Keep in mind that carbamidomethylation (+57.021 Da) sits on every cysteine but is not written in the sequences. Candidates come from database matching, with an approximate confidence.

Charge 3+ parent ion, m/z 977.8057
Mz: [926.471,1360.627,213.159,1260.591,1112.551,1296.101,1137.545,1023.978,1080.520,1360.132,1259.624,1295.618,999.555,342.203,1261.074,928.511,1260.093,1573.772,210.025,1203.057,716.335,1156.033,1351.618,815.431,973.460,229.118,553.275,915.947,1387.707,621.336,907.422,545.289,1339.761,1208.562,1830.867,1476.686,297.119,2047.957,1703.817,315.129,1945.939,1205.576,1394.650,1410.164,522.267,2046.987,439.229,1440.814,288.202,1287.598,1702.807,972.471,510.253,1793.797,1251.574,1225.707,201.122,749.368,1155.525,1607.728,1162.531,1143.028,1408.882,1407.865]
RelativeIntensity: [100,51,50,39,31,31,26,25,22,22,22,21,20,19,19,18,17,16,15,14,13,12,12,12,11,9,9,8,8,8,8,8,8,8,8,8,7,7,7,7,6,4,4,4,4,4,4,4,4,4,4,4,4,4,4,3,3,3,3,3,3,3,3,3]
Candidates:
  IVEANMNLTDQEGEKFWPIYNTYR (99%)
Elemental formula: C132H195N33O41S; Precursor error: +1.5 ppm; Share of listed intensity explained: 72%; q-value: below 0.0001; Observed mass: 2930.395 Da; Order not fixed by the main ion series: I1-V2, G13-E14, P18-I19, T22-R24
Annotated peaks: 926.47 y7; 1360.63 y22 2+ iso1; 213.16 b2; 1260.59 y20 2+ iso1; 1112.55 y8; 1137.55 y18 2+; 1023.98 y16 2+; 1080.52 y17 2+; 1360.13 y22 2+; 1259.62 y9; 1295.62 y21 2+; 342.20 b3; 1260.09 y20 2+; 1573.77 y12; 1203.06 y19 2+; 716.34 y5; 1351.62 y22-NH3 2+; 973.46 y15 2+; 229.12 internal VE; 553.28 y4; 915.95 y14 2+; 1387.71 y10; 907.42 y14-NH3 2+; 1830.87 y14; 297.12 internal EAN-H2O; 1703.82 y13 iso1; 315.13 internal EAN; 1945.94 y15; 2046.99 y16; 439.23 y3; 1702.81 y13; 510.25 b5-NH3; 1251.57 y20-NH3 2+; 201.12 internal VE-CO

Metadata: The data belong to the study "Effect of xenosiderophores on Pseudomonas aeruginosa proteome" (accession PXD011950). The sample was prepared from Pseudomonas aeruginosa PAO1. The study asks how Pseudomonas aeruginosa changes its proteome when it senses siderophores made by other microbes (xenosiderophores). PAO1 was grown under iron starvation with or without different xenosiderophores, and cell lysates were analysed by shotgun proteomics in biological triplicates. Recorded for this sample: strain: PAO1; material: cell lysate; medium: iron-starvation medium. Digestion was done with trypsin. Measurements were performed with Q Exactive as the instrument.